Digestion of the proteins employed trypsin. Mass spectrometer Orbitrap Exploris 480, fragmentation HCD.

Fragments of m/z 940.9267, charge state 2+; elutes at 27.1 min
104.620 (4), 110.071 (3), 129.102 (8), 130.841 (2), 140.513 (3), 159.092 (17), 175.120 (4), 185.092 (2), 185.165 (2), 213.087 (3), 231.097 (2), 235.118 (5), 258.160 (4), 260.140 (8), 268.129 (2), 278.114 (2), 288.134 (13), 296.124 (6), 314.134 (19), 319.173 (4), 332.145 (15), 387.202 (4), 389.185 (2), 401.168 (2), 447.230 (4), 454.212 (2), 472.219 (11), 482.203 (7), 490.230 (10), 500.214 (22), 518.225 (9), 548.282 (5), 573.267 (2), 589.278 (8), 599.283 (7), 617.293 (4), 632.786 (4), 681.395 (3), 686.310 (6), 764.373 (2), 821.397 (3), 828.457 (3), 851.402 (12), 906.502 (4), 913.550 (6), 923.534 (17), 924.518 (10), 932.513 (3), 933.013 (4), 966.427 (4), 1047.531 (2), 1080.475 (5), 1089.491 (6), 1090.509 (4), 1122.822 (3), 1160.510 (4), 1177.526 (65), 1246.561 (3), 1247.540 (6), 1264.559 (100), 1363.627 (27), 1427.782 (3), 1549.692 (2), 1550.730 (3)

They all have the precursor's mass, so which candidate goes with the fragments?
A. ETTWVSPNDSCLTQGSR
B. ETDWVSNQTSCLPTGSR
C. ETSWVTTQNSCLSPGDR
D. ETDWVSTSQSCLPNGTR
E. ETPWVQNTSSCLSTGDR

A (ETTWVSPNDSCLTQGSR).

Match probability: 0.99
Fragment assignments: 175.120 y1; 319.173 y3; 447.230 y4; 548.282 y5; 764.373 y7; 851.402 y8; 966.427 y9; 1080.475 y10; 1177.526 y11; 1264.559 y12; 632.786 y12++; 1363.627 y13; 1549.692 y14; 231.097 b2; 332.145 b3; 518.225 b4; 617.293 b5; 1160.510 y11-NH3; 1246.561 y12-H2O; 1247.540 y12-NH3; 213.087 b2-H2O; 314.134 b3-H2O; 500.214 b4-H2O; 599.283 b5-H2O; 686.310 b6-H2O; 490.230 a4; 185.092 int SP; 260.140 int TW-CO; 288.134 int TW; 387.202 int TWV; 389.185 int TTW; 159.092 imm. W